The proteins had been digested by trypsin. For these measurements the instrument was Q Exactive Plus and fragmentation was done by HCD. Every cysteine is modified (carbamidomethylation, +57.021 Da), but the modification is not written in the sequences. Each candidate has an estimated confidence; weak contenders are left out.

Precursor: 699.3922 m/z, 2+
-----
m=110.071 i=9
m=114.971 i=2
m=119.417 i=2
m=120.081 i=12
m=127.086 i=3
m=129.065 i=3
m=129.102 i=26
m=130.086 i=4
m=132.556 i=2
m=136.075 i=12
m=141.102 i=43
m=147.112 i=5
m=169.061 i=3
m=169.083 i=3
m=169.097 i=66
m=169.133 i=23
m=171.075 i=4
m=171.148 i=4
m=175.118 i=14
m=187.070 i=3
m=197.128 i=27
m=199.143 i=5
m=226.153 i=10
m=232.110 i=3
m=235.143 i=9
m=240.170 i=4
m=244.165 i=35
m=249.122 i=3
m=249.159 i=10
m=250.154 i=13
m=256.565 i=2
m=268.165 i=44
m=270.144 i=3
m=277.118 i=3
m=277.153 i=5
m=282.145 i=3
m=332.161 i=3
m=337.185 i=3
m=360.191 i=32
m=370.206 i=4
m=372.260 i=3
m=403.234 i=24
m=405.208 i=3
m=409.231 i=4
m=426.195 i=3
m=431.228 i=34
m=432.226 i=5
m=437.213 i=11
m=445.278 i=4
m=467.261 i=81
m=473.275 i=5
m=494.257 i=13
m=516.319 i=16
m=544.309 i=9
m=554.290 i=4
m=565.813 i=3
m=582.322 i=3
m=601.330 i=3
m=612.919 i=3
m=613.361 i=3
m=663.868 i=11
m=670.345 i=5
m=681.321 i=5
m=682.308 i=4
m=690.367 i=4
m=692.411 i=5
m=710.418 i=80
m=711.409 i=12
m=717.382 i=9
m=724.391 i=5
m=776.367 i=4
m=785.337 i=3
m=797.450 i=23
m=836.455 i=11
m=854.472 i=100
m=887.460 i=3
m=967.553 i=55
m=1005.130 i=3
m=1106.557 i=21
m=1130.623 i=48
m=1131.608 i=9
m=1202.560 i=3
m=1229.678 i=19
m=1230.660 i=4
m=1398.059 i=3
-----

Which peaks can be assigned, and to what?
{"147.112": "y1", "244.165": "y2", "372.260": "y3", "516.319": "y5", "613.361": "y6", "710.418": "y7", "797.450": "y8", "854.472": "y9", "967.553": "y10", "1130.623": "y11", "565.813": "y11^2+", "1229.678": "y12", "663.868": "y13^2+", "169.097": "b2", "268.165": "b3", "431.228": "b4", "544.309": "b5", "601.330": "b6", "129.102": "y1-18", "130.086": "y1-17", "226.153": "y2-18", "692.411": "y7-18", "836.455": "y9-18", "250.154": "b3-18", "141.102": "a2", "240.170": "a3", "403.234": "a4", "169.133": "int(PV-28)", "197.128": "int(PV)", "249.159": "int(YL-28)", "277.153": "int(YL)", "282.145": "int(SPP)", "360.191": "int(PVY)", "370.206": "int(PSGK)", "467.261": "int(PPSGK)", "473.275": "int(PVYL)", "136.075": "imm(Y)"}

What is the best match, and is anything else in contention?
1. APVYLGSPPSGKPK (99%)

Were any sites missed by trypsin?
None were missed.

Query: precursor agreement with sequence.
The calculated m/z comes out at 699.3930, for an error of -1.1 ppm.

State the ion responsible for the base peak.
What appears at m/z 854.472 is y9, namely the last 9 residues (GSPPSGKPK), charge 1+.

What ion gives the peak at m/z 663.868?
m/z 663.868 represents y13^2+, namely the last 13 residues (PVYLGSPPSGKPK), charge 2+.